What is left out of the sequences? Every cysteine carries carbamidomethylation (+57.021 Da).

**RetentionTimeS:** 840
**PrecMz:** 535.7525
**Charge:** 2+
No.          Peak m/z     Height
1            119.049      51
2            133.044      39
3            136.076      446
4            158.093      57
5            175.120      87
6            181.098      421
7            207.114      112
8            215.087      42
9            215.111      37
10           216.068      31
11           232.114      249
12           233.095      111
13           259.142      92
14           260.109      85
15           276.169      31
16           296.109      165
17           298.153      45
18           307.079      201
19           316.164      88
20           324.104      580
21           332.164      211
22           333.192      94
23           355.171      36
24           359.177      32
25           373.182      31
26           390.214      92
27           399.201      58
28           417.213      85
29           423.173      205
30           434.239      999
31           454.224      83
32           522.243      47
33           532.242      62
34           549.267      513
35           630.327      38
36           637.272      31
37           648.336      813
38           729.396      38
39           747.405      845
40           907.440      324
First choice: YCVVDTGTR, probability 0.99
Precursor error: +3.9 ppm; Cleavages seen: 8 of 8; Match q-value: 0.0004; Neutral mass: 1069.490 Da
Explained peaks: imm(C(cam)) 133.04, imm(Y) 136.08, y1-NH3+ 158.09, y1+ 175.12, CV-CO internal 232.11, y2-NH3+ 259.14, CV internal 260.11, y2+ 276.17, a2+ 296.11, y3-NH3+ 316.16, b2+ 324.10, y3+ 333.19, CVV internal 359.18, y4-NH3+ 417.21, b3+ 423.17, y4+ 434.24, y8++ 454.22, b4+ 522.24, y5-NH3+ 532.24, y5+ 549.27, y6-H2O+ 630.33, b5+ 637.27, y6+ 648.34, y7-H2O+ 729.40, y7+ 747.41, y8+ 907.44

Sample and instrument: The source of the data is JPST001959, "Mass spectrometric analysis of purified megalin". Species: Rattus rattus. The sample: extract: purified megalin with co-purified proteins. Proteolysis was carried out with trypsin. The spectra were recorded on TripleTOF 5600.